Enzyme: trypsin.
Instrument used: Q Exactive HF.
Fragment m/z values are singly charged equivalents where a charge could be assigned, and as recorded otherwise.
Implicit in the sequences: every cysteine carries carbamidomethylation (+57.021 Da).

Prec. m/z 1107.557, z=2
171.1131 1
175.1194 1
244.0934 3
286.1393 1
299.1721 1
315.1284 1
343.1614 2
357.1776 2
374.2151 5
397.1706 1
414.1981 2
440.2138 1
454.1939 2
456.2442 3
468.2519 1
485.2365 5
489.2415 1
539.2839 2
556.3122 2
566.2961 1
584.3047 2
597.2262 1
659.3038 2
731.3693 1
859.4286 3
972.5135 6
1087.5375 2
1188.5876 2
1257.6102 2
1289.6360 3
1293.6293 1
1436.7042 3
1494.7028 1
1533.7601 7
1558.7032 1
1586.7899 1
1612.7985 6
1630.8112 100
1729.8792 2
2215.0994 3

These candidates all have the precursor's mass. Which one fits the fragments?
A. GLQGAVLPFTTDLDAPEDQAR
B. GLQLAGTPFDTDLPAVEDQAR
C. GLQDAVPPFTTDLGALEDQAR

Best fit: C
The b and y ions that match come to 5 for A, 5 for B and 18 for C.

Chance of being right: 99%
Fragment annotation: 171.1131 (b2), 175.1194 (y1), 244.0934 (QD internal), 286.1393 (DAV internal), 299.1721 (b3), 315.1284 (QDA internal), 357.1776 (LQD internal), 374.2151 (y3), 397.1706 (b4-NH3), 414.1981 (b4), 485.2365 (b5), 489.2415 (y4), 556.3122 (a6), 566.2961 (b6-H2O), 584.3047 (b6), 659.3038 (PPFTTD internal), 731.3693 (y6), 859.4286 (y8), 972.5135 (y9), 1087.5375 (y10), 1188.5876 (y11), 1289.6360 (y12), 1436.7042 (y13), 1533.7601 (y14), 1612.7985 (y15-H2O), 1630.8112 (y15), 1729.8792 (y16)